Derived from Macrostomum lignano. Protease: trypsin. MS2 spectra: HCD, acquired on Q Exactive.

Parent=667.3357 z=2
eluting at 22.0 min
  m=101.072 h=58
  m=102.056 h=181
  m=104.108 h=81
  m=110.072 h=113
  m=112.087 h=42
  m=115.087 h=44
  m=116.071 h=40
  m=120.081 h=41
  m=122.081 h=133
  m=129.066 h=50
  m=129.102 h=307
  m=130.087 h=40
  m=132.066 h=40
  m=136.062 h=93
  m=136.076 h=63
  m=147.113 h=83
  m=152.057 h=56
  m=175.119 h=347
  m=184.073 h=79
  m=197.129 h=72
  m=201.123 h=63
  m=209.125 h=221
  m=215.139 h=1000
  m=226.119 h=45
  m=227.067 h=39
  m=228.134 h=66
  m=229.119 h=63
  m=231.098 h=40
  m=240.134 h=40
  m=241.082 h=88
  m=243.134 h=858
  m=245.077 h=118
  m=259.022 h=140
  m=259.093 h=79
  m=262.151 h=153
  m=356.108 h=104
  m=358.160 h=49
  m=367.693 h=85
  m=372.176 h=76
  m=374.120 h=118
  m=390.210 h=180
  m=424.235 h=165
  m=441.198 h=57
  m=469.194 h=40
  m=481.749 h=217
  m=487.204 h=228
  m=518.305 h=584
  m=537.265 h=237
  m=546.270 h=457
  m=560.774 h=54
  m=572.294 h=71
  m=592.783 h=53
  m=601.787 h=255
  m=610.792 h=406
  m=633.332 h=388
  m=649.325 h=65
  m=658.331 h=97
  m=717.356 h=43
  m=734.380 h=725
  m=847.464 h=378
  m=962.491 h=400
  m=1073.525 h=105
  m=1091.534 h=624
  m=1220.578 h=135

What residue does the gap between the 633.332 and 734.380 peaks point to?
The residue matching the gap of 101.048 is threonine (T), residue mass 101.048.

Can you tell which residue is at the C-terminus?
Arginine, R.

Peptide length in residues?
Length: 11 residues.

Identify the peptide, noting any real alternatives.
1) LEEDLTDKQSR	very high

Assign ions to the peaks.
  101.072 imm(Q)
  102.056 imm(E)
  112.087 imm(R-NH3)
  175.119 y1
  201.123 int(DL-CO)
  215.139 a2
  227.067 int(ED-H2O)
  229.119 int(DL)
  231.098 int(EE-CO)
  241.082 int(EE-H2O)
  243.134 b2
  245.077 int(ED)
  259.093 int(EE)
  262.151 y2
  356.108 int(EED-H2O)
  358.160 int(EDL)
  367.693 y6 2+
  372.176 b3
  374.120 int(EED)
  390.210 y3
  424.235 y7 2+
  469.194 b4-H2O
  481.749 y8 2+
  487.204 b4
  518.305 y4
  537.265 y9-H2O 2+
  546.270 y9 2+
  601.787 y10-H2O 2+
  610.792 y10 2+
  633.332 y5
  658.331 prec-H2O 2+
  717.356 y6-NH3
  734.380 y6
  847.464 y7
  962.491 y8
  1073.525 y9-H2O
  1091.534 y9
  1220.578 y10

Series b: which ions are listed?
b2, b3 and b4.

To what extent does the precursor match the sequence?
The calculated m/z comes out at 667.3333, for an error of +3.5 ppm.

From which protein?
PBPe domain-containing protein (A0A1I8IU11), residues 599 to 609; number of other genes with the same peptide: 5.

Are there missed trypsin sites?
Total missed: 1 (after K8).